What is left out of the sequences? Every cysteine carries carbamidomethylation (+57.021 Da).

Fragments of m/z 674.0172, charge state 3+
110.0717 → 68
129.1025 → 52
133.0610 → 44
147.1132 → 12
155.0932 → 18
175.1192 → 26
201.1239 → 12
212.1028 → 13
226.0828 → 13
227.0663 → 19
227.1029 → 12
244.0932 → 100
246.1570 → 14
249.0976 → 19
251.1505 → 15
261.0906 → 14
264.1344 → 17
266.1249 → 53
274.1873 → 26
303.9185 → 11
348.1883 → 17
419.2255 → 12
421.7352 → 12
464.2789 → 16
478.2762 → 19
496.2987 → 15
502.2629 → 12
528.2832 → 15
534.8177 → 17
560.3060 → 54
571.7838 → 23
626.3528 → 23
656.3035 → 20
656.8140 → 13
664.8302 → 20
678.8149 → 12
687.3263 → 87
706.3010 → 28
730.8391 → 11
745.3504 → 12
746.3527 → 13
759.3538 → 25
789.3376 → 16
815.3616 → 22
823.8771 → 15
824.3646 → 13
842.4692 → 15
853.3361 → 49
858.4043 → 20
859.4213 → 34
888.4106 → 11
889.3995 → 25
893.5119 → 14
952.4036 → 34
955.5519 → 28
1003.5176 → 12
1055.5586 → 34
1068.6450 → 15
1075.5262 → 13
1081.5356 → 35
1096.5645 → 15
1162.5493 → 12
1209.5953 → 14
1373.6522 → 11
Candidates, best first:
1. IKKLEDDILVM[+15.9949]DDQNSK (90%)
PTMs: oxidation on M11 | Formula: C85H146N22O32S | Calculated mass: 2019.0194 Da | Share of listed intensity explained: 22% | From protein: Myosin-11 (Myh11, O08638) | Species: Mus musculus | Neutral mass: 2019.030 Da
Peak assignments: 129.1025: y(1)-H2O, 853.3361: y(7), 952.4036: y(8), 706.3010: y(6), 955.5519: b(8), 478.2762: b(8)^2, 348.1883: y(3), 534.8177: b(9)^2, 789.3376: y(7)-CH4SO, 1068.6450: b(9), 842.4692: b(7), 147.1132: y(1), 421.7352: b(7)^2, 888.4106: y(8)-CH4SO

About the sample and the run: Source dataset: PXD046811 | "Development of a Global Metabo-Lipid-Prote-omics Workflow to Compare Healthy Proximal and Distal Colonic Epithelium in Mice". This one is from Mus musculus. The sample: genotype: wild type; health: healthy. The digestion used trypsin. Instrument: Q Exactive HF-X; fragmentation: HCD.